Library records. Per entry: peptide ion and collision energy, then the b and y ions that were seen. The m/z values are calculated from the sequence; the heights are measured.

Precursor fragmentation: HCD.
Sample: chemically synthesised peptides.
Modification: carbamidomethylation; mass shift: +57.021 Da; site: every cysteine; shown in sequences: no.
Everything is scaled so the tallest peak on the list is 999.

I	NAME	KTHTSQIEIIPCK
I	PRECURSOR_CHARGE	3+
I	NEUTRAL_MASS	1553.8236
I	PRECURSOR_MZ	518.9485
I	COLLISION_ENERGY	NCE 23
147.113 : 77 "y_1"
259.144 : 38 "y_4(2+)"
342.177 : 230 "b_6(2+)"
367.209 : 77 "b_3"
398.719 : 538 "b_7(2+)"
404.196 : 999 "y_3"
436.749 : 77 "y_7(2+)"
463.241 : 845 "b_8(2+)"
517.280 : 384 "y_4"
519.783 : 692 "b_9(2+)"
576.325 : 192 "b_10(2+)"
630.364 : 577 "y_5"
683.347 : 230 "b_6"
759.407 : 500 "y_6"
796.431 : 154 "b_7"
872.491 : 154 "y_7"
925.474 : 154 "b_8"
1038.558 : 77 "b_9"

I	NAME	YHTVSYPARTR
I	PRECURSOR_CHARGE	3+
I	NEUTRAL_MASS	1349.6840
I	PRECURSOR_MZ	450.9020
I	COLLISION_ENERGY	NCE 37
175.119 : 539 "y_1"
276.167 : 70 "y_2"
300.682 : 320 "y_5(2+)"
301.130 : 969 "b_2"
382.214 : 160 "y_6(2+)"
402.177 : 60 "b_3"
425.730 : 340 "y_7(2+)"
475.264 : 490 "y_8(2+)"
503.305 : 40 "y_4"
525.788 : 999 "y_9(2+)"
594.318 : 50 "y_10(2+)"
600.358 : 430 "y_5"
763.421 : 50 "y_6"
850.453 : 230 "y_7"
949.521 : 30 "y_8"

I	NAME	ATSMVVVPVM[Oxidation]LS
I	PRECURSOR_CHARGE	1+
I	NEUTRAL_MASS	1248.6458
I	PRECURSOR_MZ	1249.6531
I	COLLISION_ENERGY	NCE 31
366.169 : 250 "y_3"
391.165 : 100 "b_4"
465.238 : 50 "y_4"
490.233 : 420 "b_5"
562.291 : 999 "y_5"
589.301 : 380 "b_6"
661.359 : 210 "y_6"
688.370 : 80 "b_7"

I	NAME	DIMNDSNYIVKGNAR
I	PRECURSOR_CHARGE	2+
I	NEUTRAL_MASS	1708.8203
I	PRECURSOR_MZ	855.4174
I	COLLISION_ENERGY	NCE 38
175.119 : 509 "y_1"
229.118 : 779 "b_2"
246.156 : 190 "y_2"
417.220 : 799 "y_4"
545.315 : 879 "y_5"
644.384 : 999 "y_6"
741.362 : 90 "y_13(2+)"
757.468 : 689 "y_7"
920.531 : 380 "y_8"
953.367 : 70 "b_8"
1034.574 : 320 "y_9"
1121.606 : 559 "y_10"
1236.633 : 280 "y_11"
1350.676 : 240 "y_12"
1481.717 : 120 "y_13"

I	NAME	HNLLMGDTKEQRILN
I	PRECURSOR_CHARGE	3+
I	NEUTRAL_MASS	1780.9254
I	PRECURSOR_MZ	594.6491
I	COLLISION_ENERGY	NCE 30
133.061 : 587 "y_1"
246.145 : 95 "y_2"
252.109 : 476 "b_2"
365.193 : 222 "b_3"
450.767 : 159 "y_7(2+)"
478.277 : 285 "b_4"
501.291 : 999 "y_8(2+)"
570.279 : 111 "b_10(2+)"
587.315 : 143 "y_10(2+)"
609.318 : 174 "b_5"
643.389 : 301 "y_5"
652.835 : 159 "y_11(2+)"
666.339 : 63 "b_6"
709.377 : 159 "y_12(2+)"
765.919 : 396 "y_13(2+)"
768.901 : 79 "b_13(2+)"
772.431 : 698 "y_6"
781.366 : 571 "b_7"
822.941 : 571 "y_14(2+)"
882.414 : 127 "b_8"
900.526 : 79 "y_7"
1173.622 : 127 "y_10"

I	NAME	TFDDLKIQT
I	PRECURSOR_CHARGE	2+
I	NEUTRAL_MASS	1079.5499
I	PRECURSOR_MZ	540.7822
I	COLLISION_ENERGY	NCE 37
120.066 : 549 "y_1"
248.124 : 280 "y_2"
249.123 : 999 "b_2"
361.208 : 150 "y_3"
364.150 : 240 "b_3"
479.177 : 360 "b_4"
489.303 : 629 "y_4"
592.261 : 160 "b_5"
602.387 : 480 "y_5"
717.414 : 290 "y_6"
832.441 : 799 "y_7"
833.440 : 340 "b_7"
961.499 : 40 "b_8"
979.509 : 40 "y_8"

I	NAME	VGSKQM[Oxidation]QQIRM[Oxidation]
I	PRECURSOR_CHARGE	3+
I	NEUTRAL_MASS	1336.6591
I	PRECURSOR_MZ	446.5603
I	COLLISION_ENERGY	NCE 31
157.097 : 110 "b_2"
166.053 : 60 "y_1"
322.154 : 140 "y_2"
388.192 : 20 "b_7(2+)"
435.238 : 140 "y_3"
452.221 : 20 "b_8(2+)"
483.728 : 20 "y_7(2+)"
500.283 : 20 "b_5"
508.763 : 20 "b_9(2+)"
547.776 : 110 "y_8(2+)"
563.297 : 120 "y_4"
586.814 : 10 "b_10(2+)"
591.292 : 210 "y_9(2+)"
619.803 : 999 "y_10(2+)"
691.356 : 70 "y_5"
838.391 : 70 "y_6"
903.435 : 40 "b_8"
966.450 : 80 "y_7"

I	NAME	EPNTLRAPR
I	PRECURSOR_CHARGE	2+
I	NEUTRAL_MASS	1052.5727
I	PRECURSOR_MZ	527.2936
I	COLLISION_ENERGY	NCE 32
175.119 : 60 "y_1"
272.172 : 40 "y_2"
343.209 : 70 "y_3"
414.246 : 20 "y_7(2+)"
462.772 : 999 "y_8(2+)"
711.378 : 20 "b_6"
782.416 : 10 "b_7"
879.468 : 20 "b_8"

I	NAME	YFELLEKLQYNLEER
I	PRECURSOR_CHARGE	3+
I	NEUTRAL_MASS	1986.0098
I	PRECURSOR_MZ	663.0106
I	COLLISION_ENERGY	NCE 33
175.119 : 230 "y_1"
304.162 : 450 "y_2"
311.139 : 939 "b_2"
433.204 : 250 "y_3"
440.182 : 470 "b_3"
546.288 : 240 "y_4"
553.266 : 80 "b_4"
596.820 : 549 "y_9(2+)"
660.331 : 480 "y_5"
661.341 : 549 "y_10(2+)"
666.350 : 40 "b_5"
717.883 : 539 "y_11(2+)"
774.425 : 589 "y_12(2+)"
795.392 : 30 "b_6"
823.394 : 869 "y_6"
838.946 : 839 "y_13(2+)"
912.481 : 290 "y_14(2+)"
923.487 : 20 "b_7"
951.453 : 999 "y_7"
1036.571 : 40 "b_8"
1064.537 : 999 "y_8"
1164.630 : 20 "b_9"
1192.632 : 320 "y_9"
1321.675 : 260 "y_10"
1434.759 : 70 "y_11"

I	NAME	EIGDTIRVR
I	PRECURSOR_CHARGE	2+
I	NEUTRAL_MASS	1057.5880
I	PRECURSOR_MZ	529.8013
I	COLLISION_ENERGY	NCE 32
175.119 : 400 "y_1"
243.134 : 70 "b_2"
272.190 : 30 "y_4(2+)"
274.187 : 90 "y_2"
322.714 : 999 "y_5(2+)"
380.227 : 50 "y_6(2+)"
408.738 : 130 "y_7(2+)"
415.182 : 10 "b_4"
430.288 : 20 "y_3"
465.280 : 699 "y_8(2+)"
543.373 : 30 "y_4"
644.420 : 70 "y_5"
759.447 : 20 "y_6"
785.415 : 120 "b_7"
816.469 : 290 "y_7"
884.484 : 80 "b_8"
929.553 : 20 "y_8"